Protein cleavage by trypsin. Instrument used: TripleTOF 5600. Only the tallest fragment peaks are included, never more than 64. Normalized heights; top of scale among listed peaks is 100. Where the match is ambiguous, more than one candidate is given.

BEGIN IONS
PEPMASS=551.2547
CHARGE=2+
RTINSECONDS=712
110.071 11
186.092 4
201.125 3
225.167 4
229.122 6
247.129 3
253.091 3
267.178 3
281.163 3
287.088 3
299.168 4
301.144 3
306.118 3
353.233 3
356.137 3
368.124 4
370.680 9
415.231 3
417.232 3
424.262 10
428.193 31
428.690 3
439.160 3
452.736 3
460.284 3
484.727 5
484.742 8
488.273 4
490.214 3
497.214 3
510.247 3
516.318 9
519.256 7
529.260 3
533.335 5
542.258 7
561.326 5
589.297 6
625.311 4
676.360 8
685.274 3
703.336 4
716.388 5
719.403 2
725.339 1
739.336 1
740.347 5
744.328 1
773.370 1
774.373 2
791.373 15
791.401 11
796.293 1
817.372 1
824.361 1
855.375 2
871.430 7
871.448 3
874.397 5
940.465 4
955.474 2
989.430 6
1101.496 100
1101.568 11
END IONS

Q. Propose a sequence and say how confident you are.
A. RLM(ox)AHDDLD
Match confidence: very high

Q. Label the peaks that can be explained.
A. 1101.50 = precursor, 428.19 = b7++, 791.37 = b7-CH4SO, 110.07 = immonium H, 424.26 = b4-CH4SO, 370.68 = b6++, 484.74 = b8++, 676.36 = b6-CH4SO, 519.26 = precursor-CH4SO++, 542.26 = precursor-H2O++, 229.12 = y2-H2O, 740.35 = b6, 561.33 = b5-CH4SO, 368.12 = int HDD, 488.27 = b4, 625.31 = b5, 356.14 = int M(ox)AH, 417.23 = b3, 353.23 = b3-CH4SO, 685.27 = y6, 428.69 = b7++ 13C, 439.16 = int AHDD, 247.13 = y2, 855.38 = b7